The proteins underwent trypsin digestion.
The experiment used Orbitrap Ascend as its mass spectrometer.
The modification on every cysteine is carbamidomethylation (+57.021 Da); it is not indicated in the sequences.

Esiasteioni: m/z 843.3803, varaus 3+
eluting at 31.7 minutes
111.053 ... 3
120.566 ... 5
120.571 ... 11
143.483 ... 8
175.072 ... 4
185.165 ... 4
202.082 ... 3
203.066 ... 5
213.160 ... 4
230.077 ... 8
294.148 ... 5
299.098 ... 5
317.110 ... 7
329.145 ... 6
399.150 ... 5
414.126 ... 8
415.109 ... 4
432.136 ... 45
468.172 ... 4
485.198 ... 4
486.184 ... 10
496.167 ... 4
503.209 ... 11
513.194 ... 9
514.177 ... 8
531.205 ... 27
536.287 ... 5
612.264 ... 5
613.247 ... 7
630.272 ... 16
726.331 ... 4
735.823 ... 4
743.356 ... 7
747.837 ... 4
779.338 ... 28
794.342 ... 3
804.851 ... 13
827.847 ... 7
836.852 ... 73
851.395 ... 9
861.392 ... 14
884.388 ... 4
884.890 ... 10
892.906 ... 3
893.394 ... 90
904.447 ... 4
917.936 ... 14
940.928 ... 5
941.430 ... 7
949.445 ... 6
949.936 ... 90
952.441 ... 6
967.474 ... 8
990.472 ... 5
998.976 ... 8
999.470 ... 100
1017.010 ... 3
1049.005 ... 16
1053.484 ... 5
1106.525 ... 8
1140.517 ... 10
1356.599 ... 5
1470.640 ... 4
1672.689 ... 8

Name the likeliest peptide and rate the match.
* DSNDVVILN(+0.98)SNSESTTGEENKM(+15.99)K, 99%

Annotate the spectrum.
175.072	a2
185.165	internal VI-CO
202.082	internal SN
203.066	b2
213.160	internal VI
230.077	internal ND
294.148	y2
299.098	b3-H2O
317.110	b3
329.145	internal NDV
414.126	b4-H2O
415.109	b4-NH3
432.136	b4
503.209	a5
513.194	b5-H2O
514.177	b5-NH3
531.205	b5
536.287	y4
612.264	b6-H2O
613.247	b6-NH3
630.272	b6
726.331	b7-NH3
735.823	y13²⁺
743.356	b7
779.338	y14²⁺
804.851	y15-CH4SO²⁺
827.847	y15-H2O²⁺
836.852	y15²⁺
851.395	y7
861.392	y16-CH4SO²⁺
884.388	y16-H2O²⁺
893.394	y16²⁺
917.936	y17-CH4SO²⁺
940.928	y17-H2O²⁺
941.430	y17-NH3²⁺
949.936	y17²⁺
952.441	y8
967.474	y18-CH4SO²⁺
990.472	y18-H2O²⁺
999.470	y18²⁺
1017.010	y19-CH4SO²⁺
1049.005	y19²⁺
1053.484	y9
1106.525	y20²⁺
1140.517	y10
1356.599	y12
1470.640	y13
1672.689	y15

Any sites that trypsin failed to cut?
Yes, 1: after K21.

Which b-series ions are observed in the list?
b2, b3, b4, b5, b6 and b7.

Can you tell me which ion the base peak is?
You are looking at y18²⁺ at m/z 999.470, which corresponds to the last 18 residues (VILNSNSESTTGEENKMK), charge 2+.